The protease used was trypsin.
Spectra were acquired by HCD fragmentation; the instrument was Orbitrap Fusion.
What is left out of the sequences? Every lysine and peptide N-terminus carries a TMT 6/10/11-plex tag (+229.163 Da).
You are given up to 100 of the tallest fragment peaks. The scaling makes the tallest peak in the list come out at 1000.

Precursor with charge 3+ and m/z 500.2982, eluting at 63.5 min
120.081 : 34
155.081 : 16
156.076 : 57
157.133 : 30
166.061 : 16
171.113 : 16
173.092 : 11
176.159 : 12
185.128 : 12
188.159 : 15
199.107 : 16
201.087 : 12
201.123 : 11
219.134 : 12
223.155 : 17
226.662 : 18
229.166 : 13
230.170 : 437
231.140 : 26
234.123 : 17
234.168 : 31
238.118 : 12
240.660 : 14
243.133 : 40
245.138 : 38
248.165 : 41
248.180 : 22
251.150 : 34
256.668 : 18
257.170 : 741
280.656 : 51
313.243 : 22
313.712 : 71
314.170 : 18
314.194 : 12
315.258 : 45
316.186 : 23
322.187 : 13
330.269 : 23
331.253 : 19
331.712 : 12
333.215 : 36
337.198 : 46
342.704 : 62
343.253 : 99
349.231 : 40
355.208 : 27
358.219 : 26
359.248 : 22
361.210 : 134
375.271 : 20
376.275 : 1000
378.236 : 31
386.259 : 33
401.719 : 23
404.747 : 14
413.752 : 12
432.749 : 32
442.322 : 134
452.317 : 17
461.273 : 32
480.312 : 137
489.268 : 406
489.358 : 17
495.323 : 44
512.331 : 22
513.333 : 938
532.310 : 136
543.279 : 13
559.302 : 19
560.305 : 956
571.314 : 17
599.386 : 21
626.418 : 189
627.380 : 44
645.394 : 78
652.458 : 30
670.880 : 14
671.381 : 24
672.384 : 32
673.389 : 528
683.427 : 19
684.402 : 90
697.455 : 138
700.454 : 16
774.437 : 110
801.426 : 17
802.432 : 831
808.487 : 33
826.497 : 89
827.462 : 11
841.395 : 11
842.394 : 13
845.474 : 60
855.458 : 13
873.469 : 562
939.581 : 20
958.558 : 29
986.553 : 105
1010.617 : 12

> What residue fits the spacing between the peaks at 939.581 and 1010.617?
Spacing 71.036 -> alanine (A), residue mass 71.037.

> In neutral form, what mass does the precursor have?
The value is 1497.873 Da, the product of (m/z − 1.00728) and 3.

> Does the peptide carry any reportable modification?
No modification to report.

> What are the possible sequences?
MQALEALHK
Probability: 99%

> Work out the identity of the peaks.
internal AL-CO = 157.133, internal EA-CO = 173.092, internal AL = 185.128, internal EA = 201.087, internal LH-CO = 223.155, tag ion = 230.170, internal LE = 243.133, internal LH = 251.150, y_2++ = 257.170, y_3++ = 313.712, internal ALE = 314.170, internal ALH = 322.187, a_1 = 333.215, y_4++ = 349.231, y_1-NH3 = 359.248, b_1 = 361.210, y_1 = 376.275, y_5-H2O++ = 404.747, y_5++ = 413.752, a_2 = 461.273, b_2 = 489.268, y_2-H2O = 495.323, y_2 = 513.333, a_3 = 532.310, b_3-NH3 = 543.279, b_3 = 560.305, y_3 = 626.418, a_4 = 645.394, b_4 = 673.389, y_4 = 697.455, a_5 = 774.437, b_5 = 802.432, y_5-H2O = 808.487, y_5 = 826.497, a_6 = 845.474, b_6-H2O = 855.458, b_6 = 873.469, y_6 = 939.581, a_7 = 958.558, b_7 = 986.553, y_7 = 1010.617